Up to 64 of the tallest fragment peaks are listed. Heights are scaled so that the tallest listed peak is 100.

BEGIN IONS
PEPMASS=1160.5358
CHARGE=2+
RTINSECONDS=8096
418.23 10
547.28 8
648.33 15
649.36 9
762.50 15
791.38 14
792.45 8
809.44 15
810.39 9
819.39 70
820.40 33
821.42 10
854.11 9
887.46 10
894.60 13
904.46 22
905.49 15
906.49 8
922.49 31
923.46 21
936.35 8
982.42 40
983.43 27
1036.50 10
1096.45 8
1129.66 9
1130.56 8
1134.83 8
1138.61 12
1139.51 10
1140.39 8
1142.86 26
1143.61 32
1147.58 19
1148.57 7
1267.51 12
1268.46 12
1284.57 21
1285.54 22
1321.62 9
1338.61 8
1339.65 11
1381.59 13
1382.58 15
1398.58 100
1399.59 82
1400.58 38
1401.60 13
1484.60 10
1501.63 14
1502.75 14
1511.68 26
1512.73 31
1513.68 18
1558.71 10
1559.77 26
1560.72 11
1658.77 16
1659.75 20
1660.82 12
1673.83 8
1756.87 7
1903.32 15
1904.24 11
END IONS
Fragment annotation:
418.23  y4+
547.28  y5+
648.33  y6+
762.50  y7+
819.39  y8+
982.42  y9+
1284.57  y11+
1398.58  y12+
1511.68  y13+
1658.77  y14+
809.44  b7+
922.49  b8+
1036.50  b9+
1338.61  b11+
1501.63  b12+
1558.71  b13+
1267.51  y11-NH3+
1381.59  y12-NH3+
791.38  b7-H2O+
904.46  b8-H2O+
1147.58  b10-NH3+
1321.62  b11-NH3+
1484.60  b12-NH3+
1756.87  b15-NH3+
810.39  b7+ M+1
820.40  y8+ M+1
923.46  b8+ M+1
983.43  y9+ M+1
1148.57  b10-NH3+ M+1
1268.46  y11-NH3+ M+1
1399.59  y12+ M+1
1502.75  b12+ M+1
1512.73  y13+ M+1
1659.75  y14+ M+1
Proposed peptides: {"GFTLDQFINQC[Propionamide]YGNTEDVGK": "75%"}
Observed mass: 2319.057 Da

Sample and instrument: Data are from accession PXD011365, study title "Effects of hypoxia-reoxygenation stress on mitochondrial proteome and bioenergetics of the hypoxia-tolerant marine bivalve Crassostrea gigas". Sample from Magallana gigas. The proteins were cleaved with trypsin. Peptide fragmentation: CID. Fragment m/z values are accurate only to about 0.5.